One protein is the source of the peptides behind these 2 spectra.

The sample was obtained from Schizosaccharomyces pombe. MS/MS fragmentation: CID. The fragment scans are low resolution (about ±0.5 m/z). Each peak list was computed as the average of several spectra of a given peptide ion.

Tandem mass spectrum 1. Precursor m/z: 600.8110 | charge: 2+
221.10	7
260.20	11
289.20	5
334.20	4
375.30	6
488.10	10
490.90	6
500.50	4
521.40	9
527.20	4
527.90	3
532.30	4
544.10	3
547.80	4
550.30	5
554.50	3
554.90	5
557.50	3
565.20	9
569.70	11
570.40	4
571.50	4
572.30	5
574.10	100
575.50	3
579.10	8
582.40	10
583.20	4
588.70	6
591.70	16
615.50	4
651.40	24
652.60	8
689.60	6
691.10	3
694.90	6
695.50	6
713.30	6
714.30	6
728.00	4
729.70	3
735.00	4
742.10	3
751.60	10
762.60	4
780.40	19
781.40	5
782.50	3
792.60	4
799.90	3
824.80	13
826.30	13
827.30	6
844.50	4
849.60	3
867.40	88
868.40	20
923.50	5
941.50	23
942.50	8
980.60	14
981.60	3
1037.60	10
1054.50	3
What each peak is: {"260.20": "y2", "375.30": "y3", "488.10": "y4", "651.40": "y5", "780.40": "y6", "867.40": "y7", "980.60": "y8", "1037.60": "y9", "221.10": "b2", "334.20": "b3", "550.30": "b5", "713.30": "b6", "826.30": "b7", "941.50": "b8", "1054.50": "b9", "532.30": "b5-H2O", "923.50": "b8-H2O", "591.70": "precursor-H2O++", "652.60": "y5 iso1", "781.40": "y6 iso1", "827.30": "b7 iso1", "868.40": "y7 iso1", "942.50": "b8 iso1", "981.60": "y8 iso1"}
Top hit: YGISEYLDIK (near certain, 99%)

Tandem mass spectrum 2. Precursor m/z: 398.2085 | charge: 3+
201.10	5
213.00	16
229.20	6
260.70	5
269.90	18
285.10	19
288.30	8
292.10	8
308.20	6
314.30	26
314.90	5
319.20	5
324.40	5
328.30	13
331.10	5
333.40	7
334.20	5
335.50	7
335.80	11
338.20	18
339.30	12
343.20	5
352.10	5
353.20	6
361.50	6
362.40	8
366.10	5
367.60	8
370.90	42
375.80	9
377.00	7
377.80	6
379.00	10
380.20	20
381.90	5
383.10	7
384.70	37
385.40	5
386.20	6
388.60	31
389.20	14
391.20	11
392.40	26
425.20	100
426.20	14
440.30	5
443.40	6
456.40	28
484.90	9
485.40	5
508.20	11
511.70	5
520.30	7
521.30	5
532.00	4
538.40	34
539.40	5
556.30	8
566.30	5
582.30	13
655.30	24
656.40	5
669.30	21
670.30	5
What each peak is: {"338.20": "y2", "425.20": "y3", "538.40": "y4", "343.20": "y5++", "379.00": "y6++", "511.70": "y8++", "308.20": "b3", "508.20": "b5", "655.30": "b6", "328.30": "b6++", "384.70": "b7++", "520.30": "y4-H2O", "375.80": "b7-H2O++", "392.40": "precursor-H2O+++", "426.20": "y3 iso1", "539.40": "y4 iso1", "656.40": "b6 iso1"}
Top hit: VAHEAFLSYR (near certain, 99%)

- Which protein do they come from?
  Succinate-semialdehyde dehydrogenase [NADP(+)] 1 (ssd1, Q9US47).

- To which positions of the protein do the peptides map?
  VAHEAFLSYR (69-78), YGISEYLDIK (482-491).

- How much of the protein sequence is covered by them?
  20 of 498 residues (4%).